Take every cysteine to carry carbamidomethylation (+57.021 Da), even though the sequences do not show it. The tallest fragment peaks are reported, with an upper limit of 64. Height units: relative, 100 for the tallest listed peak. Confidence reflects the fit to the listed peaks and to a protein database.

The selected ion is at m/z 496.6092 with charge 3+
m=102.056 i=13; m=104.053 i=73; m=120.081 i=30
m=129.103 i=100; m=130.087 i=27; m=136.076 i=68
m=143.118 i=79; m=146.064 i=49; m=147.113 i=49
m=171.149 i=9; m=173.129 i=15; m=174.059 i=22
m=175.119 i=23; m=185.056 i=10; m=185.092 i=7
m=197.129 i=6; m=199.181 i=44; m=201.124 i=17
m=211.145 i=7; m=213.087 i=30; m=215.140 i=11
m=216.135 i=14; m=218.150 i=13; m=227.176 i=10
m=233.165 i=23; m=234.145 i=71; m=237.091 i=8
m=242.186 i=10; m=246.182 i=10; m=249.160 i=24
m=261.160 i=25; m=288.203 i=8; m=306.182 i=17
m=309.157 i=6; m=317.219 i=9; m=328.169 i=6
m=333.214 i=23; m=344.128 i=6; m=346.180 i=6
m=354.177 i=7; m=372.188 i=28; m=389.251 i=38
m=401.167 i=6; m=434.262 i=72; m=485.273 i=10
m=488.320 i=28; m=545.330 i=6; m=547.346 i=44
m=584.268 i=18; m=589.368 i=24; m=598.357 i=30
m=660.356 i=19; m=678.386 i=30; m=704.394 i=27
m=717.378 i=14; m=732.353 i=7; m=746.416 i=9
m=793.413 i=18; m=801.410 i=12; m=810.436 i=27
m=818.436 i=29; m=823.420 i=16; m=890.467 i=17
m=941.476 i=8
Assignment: LLKGGEPDMLTVSK
Confidence in the match: 0.99
Mods: none; Explained intensity: 47%; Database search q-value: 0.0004; Protein: Nucleolar GTP-binding protein 2 (Gnl2, Q99LH1); Residues: 432-445; Stretches of unproven order: K3-E6
Peak identities:
| m/z | ion |
|---|---|
| 102.056 | immonium E |
| 104.053 | immonium M |
| 129.103 | y1-H2O |
| 130.087 | y1-NH3 |
| 147.113 | y1 |
| 199.181 | a2 |
| 216.135 | y2-H2O |
| 227.176 | b2 |
| 234.145 | y2 |
| 328.169 | int. MLT-H2O |
| 333.214 | y3 |
| 344.128 | int. PDM |
| 346.180 | int. MLT |
| 372.188 | int. KGGE |
| 434.262 | y4 |
| 547.346 | y5 |
| 598.357 | b6 |
| 678.386 | y6 |
| 793.413 | y7 |
| 810.436 | b8 |
| 890.467 | y8 |
| 941.476 | b9 |

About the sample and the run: Organism of origin: Mus musculus. Proteolysis: trypsin. The instrument in this experiment was Q Exactive HF. Where isotope peaks gave a fragment's charge, it was converted to its singly charged m/z.